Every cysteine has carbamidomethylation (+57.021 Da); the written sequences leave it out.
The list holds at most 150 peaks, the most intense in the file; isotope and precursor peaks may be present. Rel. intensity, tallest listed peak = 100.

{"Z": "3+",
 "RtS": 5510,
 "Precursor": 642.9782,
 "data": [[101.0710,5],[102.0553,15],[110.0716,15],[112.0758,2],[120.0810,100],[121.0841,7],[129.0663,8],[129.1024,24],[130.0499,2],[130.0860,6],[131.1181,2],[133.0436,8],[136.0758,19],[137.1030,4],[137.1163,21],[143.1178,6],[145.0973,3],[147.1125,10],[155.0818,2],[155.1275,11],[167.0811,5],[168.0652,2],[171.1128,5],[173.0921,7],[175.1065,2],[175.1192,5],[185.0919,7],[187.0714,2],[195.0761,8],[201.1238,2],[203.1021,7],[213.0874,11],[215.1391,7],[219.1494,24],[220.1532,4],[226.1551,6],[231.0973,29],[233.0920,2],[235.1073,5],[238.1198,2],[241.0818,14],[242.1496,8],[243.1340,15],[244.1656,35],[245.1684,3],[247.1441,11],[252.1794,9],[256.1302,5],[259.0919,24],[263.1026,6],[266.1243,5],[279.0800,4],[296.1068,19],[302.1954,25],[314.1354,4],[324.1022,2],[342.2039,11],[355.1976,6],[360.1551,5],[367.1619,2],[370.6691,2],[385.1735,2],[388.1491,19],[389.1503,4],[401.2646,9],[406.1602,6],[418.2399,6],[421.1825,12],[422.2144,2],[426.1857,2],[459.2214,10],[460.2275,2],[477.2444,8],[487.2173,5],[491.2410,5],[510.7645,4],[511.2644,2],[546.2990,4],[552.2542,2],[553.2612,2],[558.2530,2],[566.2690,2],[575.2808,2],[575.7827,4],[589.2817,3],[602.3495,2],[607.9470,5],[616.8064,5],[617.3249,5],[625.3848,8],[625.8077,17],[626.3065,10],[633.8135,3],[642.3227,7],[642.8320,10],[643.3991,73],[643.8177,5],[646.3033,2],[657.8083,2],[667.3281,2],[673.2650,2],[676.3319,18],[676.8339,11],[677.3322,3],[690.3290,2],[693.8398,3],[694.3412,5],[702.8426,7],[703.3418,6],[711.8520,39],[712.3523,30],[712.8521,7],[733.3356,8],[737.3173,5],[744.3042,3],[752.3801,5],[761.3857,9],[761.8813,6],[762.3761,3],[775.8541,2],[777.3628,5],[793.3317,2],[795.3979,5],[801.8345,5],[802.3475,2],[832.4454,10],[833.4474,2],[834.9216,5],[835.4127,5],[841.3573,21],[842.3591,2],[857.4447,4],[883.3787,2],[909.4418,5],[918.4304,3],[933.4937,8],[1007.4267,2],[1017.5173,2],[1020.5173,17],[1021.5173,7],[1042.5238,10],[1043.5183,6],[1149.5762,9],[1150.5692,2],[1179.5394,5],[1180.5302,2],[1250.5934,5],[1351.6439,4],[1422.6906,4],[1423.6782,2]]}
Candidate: EEFVATTESTTETKEPK
Certainty: 0.99
PTMs: none
Chemical formula: C82H131N19O34
Calculated monoisotopic mass: 1925.9106 Da
Source protein: Polymeric immunoglobulin receptor (PIGR, P01833)
Organism: Homo sapiens
Residues whose order the peaks leave open: T11-E12, T13-E15
What each peak is: 147.1125 -> y1, 244.1656 -> y2, 602.3495 -> y5, 832.4454 -> y7, 933.4937 -> y8, 1020.5173 -> y9, 510.7645 -> y9(2+), 1149.5762 -> y10, 575.2808 -> y10(2+), 1250.5934 -> y11, 625.8077 -> y11(2+), 1351.6439 -> y12, 676.3319 -> y12(2+), 1422.6906 -> y13, 711.8520 -> y13(2+), 761.3857 -> y14(2+), 834.9216 -> y15(2+), 259.0919 -> b2, 406.1602 -> b3, 129.1024 -> y1-18, 130.0860 -> y1-17, 226.1551 -> y2-18, 355.1976 -> y3-18, 242.1496 -> y4-18(2+), 616.8064 -> y11-18(2+), 667.3281 -> y12-18(2+), 702.8426 -> y13-18(2+), 752.3801 -> y14-18(2+), 241.0818 -> b2-18, 388.1491 -> b3-18, 487.2173 -> b4-18, 558.2530 -> b5-18, 102.0553 -> a1, 231.0973 -> a2, 143.1178 -> internal VA-28, 145.0973 -> internal AT-28, 155.0818 -> internal AT-18, 171.1128 -> internal VA, 173.0921 -> internal AT, 175.1065 -> internal TT-28, 185.0919 -> internal TT-18, 203.1021 -> internal TT, 219.1494 -> internal FV-28, 247.1441 -> internal FV, 120.0810 -> imm F, 121.0841 -> imm F iso1, 220.1532 -> internal FV-28 iso1, 245.1684 -> y2 iso1, 389.1503 -> b3-18 iso1, 511.2644 -> y9(2+) iso1, 626.3065 -> y11(2+) iso1, 676.8339 -> y12(2+) iso1, 677.3322 -> y12(2+) iso2, 703.3418 -> y13-18(2+) iso1, 712.3523 -> y13(2+) iso1, 712.8521 -> y13(2+) iso2, 761.8813 -> y14(2+) iso1, 762.3761 -> y14(2+) iso2, 833.4474 -> y7 iso1, 1021.5173 -> y9 iso1

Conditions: Organism of origin: Homo sapiens. The sample: material: formalin-fixed paraffin-embedded tumor tissue; clinical group: diffuse large B-cell lymphoma; mixed: patient tumor and super-SILAC cell line standard; extract: tryptic peptides, strong anion exchange fractionation. Proteolysis: trypsin. Precursor fragmentation: HCD.